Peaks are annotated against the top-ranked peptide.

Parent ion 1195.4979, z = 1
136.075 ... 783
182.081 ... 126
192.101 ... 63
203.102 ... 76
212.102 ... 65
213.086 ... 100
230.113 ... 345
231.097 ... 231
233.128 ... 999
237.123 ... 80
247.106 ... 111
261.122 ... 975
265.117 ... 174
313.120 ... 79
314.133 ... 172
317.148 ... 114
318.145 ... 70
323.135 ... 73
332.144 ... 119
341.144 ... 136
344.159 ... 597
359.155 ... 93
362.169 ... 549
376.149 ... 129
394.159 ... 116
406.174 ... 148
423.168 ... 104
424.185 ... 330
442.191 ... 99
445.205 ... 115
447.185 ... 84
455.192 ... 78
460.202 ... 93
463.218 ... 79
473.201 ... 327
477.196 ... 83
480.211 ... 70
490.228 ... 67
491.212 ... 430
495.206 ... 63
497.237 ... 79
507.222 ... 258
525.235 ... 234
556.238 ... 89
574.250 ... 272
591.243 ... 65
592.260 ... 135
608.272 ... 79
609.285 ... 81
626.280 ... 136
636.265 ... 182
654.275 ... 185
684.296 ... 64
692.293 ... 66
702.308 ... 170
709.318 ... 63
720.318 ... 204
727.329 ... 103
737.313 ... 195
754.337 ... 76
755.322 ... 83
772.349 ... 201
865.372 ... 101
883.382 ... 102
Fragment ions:
182.08,y1 +Y
313.12,y2 +M
261.12,b2 +YP
424.19,b3 +Y
525.24,b4 +T
654.28,b5 +E
755.32,b6 +T
883.38,b7 +Q
423.17,y3-H2O
507.22,b4-H2O
636.27,b5-H2O
737.31,b6-H2O
865.37,b7-H2O
233.13,a2
497.24,a4
626.28,a5
727.33,a6
314.13,internal TET-H2O
332.14,internal TET
341.14,internal ETQ-H2O
344.16,internal PYT-H2O
359.16,internal ETQ
362.17,internal PYT
376.15,internal YTE-H2O
394.16,internal YTE
460.20,internal TETQ
491.21,internal PYTE
495.21,internal YTET
592.26,internal PYTET
720.32,internal PYTETQ
136.08,Y immonium
Putative peptide: YPYTETQMY (confidence 99%)
Mods: none
Elemental formula: C55H74N10O18S
Error: +0.2 ppm
Order not fixed by the main ion series: Y1-P2

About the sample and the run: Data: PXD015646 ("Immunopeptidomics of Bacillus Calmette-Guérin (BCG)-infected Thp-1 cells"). Sample details: organism: Homo sapiens infected with Mycobacterium bovis BCG; strain: THP-1; material: macrophage-like cells (PMA-differentiated); treatment: infection with BCG-GFP; extract: HLA class I-bound peptides (W6/32 immunoprecipitation); fraction: pooled odd HPLC fractions. A protease was not used on the sample before the peptides were measured. Run on Orbitrap Fusion Lumos.